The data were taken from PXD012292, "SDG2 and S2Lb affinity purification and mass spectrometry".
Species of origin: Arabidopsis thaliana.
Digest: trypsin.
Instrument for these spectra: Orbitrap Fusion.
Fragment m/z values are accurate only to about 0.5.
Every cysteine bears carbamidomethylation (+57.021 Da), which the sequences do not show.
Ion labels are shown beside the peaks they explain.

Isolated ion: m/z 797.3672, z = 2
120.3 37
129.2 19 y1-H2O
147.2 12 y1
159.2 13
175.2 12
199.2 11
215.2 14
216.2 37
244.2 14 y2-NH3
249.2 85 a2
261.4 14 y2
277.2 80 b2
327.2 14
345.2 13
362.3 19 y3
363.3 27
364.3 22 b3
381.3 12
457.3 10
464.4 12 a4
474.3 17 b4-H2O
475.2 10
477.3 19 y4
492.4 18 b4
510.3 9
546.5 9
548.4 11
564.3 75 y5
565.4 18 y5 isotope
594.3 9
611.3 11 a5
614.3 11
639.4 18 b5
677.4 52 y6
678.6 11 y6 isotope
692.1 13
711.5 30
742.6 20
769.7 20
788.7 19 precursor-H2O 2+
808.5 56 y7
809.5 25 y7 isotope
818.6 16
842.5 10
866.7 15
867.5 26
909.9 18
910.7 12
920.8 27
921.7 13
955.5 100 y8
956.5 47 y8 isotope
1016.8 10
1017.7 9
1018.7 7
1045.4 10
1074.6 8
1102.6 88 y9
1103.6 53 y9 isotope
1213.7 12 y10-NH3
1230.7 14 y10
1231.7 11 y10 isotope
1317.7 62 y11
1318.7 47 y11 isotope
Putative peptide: FESQFFMISDTNK
Certainty: almost certain
PTMs: none
Molecular formula: C72H104N16O23S
Calculated monoisotopic mass: 1592.7181 Da
Precursor mass error: +1.1 ppm
Share of listed intensity explained: 67%
Cleavages seen: 11 of 12
Order not fixed by the main ion series: F1-E2